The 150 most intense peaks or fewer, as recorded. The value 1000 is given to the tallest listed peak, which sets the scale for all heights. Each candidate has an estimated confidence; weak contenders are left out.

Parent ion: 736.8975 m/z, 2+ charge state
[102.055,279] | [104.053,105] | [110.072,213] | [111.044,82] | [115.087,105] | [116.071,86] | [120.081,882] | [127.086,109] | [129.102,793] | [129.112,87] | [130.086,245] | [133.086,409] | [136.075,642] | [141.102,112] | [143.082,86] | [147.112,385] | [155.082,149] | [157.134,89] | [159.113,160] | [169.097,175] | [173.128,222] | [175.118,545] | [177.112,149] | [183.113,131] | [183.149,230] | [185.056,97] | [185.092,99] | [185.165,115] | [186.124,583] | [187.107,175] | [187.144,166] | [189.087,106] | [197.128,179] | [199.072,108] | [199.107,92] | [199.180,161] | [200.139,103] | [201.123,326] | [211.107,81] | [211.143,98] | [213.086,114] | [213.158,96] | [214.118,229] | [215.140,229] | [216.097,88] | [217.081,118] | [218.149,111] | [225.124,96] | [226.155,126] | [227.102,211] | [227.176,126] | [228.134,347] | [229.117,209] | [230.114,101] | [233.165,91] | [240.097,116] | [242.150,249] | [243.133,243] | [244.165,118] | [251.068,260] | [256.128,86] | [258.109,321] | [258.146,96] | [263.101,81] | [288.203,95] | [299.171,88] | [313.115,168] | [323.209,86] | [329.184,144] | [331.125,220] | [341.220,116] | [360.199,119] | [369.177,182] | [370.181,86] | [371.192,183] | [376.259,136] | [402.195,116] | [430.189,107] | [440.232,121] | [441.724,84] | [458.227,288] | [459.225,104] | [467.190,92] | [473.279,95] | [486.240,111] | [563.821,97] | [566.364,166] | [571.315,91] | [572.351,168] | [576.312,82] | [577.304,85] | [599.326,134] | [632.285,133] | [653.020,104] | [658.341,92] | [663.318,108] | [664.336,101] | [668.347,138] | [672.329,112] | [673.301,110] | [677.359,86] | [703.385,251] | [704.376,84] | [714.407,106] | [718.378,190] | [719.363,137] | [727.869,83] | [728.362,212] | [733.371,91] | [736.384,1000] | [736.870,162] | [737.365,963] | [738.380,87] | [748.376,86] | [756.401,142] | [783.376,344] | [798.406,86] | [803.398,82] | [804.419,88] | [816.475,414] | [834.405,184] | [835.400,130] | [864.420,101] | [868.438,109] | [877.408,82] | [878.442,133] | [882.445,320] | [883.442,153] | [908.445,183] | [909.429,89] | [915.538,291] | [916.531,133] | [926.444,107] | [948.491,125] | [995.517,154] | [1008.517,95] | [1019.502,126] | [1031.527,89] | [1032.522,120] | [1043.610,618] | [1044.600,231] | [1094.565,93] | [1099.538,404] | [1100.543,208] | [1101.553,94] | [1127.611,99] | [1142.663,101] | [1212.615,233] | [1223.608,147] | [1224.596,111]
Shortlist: {"DTNVQVLMVLGAGR": 0.99}
Precursor mass error: -0.8 ppm; Explained intensity: 14%; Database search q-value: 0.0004; Organism: Homo sapiens; Observed mass: 1471.780 Da; Order taken from the database: D1-T2, G11-G13
Annotated peaks:
y1 175.118
y4 360.199
y5 473.279
y6 572.351
y7 703.385
y8 816.475
y9 915.538
y10 1043.610
y11 1142.663
b2 217.081
b3 331.125
b4 430.189
b2-18 199.072
b3-18 313.115
a2 189.087
a4 402.195
imm(M) 104.053
imm(R) 129.112

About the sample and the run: The material is from Homo sapiens. Experimental condition: strain: HSkMC; material: skeletal muscle cells; genotype: overexpression of Flag-tagged cFeimin; treatment: adenoviral infection; bait Flag-cFeimin; time: 48 h differentiation; extract: anti-Flag (DYKDDDK) agarose pull-down; fraction: gel region 75-150 kDa. The proteins were cleaved with trypsin. The instrument in this experiment was Orbitrap Fusion; ions were fragmented by HCD.